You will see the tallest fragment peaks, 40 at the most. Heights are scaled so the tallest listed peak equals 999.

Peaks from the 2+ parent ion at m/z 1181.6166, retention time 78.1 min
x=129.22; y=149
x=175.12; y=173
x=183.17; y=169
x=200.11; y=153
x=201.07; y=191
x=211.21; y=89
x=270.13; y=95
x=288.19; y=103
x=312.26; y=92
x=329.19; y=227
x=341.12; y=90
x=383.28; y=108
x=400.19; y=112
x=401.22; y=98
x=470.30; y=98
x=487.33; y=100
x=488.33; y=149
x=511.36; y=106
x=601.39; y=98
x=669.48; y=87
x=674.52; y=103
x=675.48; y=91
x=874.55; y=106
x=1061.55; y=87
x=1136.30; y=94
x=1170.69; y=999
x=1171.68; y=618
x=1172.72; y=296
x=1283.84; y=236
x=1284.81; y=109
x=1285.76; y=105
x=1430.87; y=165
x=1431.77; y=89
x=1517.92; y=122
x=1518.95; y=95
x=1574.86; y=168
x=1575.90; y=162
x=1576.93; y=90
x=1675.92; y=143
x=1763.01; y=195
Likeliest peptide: AQEASLSTGSFLPAQAESVSLIR
P(correct): 0.99
Modifications: none; Calculated mass: 2361.2176 Da; Mass error: +0.4 ppm; Explained intensity: 76%; Backbone bonds with an ion: 16 of 22; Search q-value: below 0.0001; From protein: Centriolar coiled-coil protein of 110 kDa (Ccp110, Q7TSH4); Location: 15-37; Taxon: Mus musculus; Measured neutral mass: 2361.219 Da
Annotated peaks:
* 175.12 = y1
* 183.17 = b2-NH3
* 200.11 = b2
* 288.19 = y2
* 312.26 = b3-NH3
* 329.19 = b3
* 383.28 = y3-H2O or b4-NH3
* 400.19 = b4
* 470.30 = b5-NH3 or y4-H2O
* 487.33 = b5
* 488.33 = y4
* 669.48 = b7-H2O
* 674.52 = y6
* 874.55 = y8
* 1061.55 = b11-H2O
* 1170.69 = y11
* 1171.68 = y11 M+1
* 1283.84 = y12
* 1284.81 = y12 M+1
* 1430.87 = y13
* 1431.77 = y13 M+1
* 1517.92 = y14
* 1518.95 = y14 M+1
* 1574.86 = y15
* 1575.90 = y15 M+1
* 1675.92 = y16
* 1763.01 = y17

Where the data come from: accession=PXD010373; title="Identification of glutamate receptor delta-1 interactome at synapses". Taxon: Mus musculus. The protein sample was treated with trypsin for digestion. MS2 spectra: HCD, acquired on Orbitrap Fusion Lumos. MS2 resolution: low (0.5 m/z tolerance).